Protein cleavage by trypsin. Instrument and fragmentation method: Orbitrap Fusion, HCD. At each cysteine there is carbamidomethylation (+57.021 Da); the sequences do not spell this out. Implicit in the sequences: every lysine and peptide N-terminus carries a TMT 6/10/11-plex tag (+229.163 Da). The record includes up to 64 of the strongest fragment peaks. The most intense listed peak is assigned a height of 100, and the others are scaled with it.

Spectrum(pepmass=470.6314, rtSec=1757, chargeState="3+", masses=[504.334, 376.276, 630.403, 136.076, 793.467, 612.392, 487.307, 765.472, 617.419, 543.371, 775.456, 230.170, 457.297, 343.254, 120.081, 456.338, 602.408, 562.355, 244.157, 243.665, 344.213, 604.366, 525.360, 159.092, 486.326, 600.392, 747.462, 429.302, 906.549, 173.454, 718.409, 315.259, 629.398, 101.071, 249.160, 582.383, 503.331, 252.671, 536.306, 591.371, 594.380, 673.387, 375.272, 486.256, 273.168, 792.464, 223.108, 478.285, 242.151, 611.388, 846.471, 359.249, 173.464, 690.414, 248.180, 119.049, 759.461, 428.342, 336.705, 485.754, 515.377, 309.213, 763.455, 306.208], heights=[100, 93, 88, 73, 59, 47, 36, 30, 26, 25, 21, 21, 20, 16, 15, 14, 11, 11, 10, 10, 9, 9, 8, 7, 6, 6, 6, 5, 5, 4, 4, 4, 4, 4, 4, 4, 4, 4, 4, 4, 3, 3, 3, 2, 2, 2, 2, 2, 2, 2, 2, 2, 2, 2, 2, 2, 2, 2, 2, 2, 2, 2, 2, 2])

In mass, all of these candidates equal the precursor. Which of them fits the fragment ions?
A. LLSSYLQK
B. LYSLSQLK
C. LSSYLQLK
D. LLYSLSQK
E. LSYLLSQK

Option: A; peptide: LLSSYLQK. b and y ions that find a matching peak: 11 for A, 5 for B, 5 for C, 7 for D and 6 for E.

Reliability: very high
Peak annotations: [(376.276, "y1"), (504.334, "y2"), (252.671, "y2^2"), (617.419, "y3"), (309.213, "y3^2"), (343.254, "b1"), (456.338, "b2"), (543.371, "b3"), (630.403, "b4"), (793.467, "b5"), (906.549, "b6"), (359.249, "y1-NH3"), (486.326, "y2-H2O"), (487.307, "y2-NH3"), (244.157, "y2-NH3^2"), (600.392, "y3-NH3"), (763.455, "y4-NH3"), (525.360, "b3-H2O"), (612.392, "b4-H2O"), (775.456, "b5-H2O"), (315.259, "a1"), (428.342, "a2"), (515.377, "a3"), (602.408, "a4"), (765.472, "a5"), (242.151, "internal LQ"), (101.071, "imm. Q"), (136.076, "imm. Y"), (230.170, "cleaved tag")]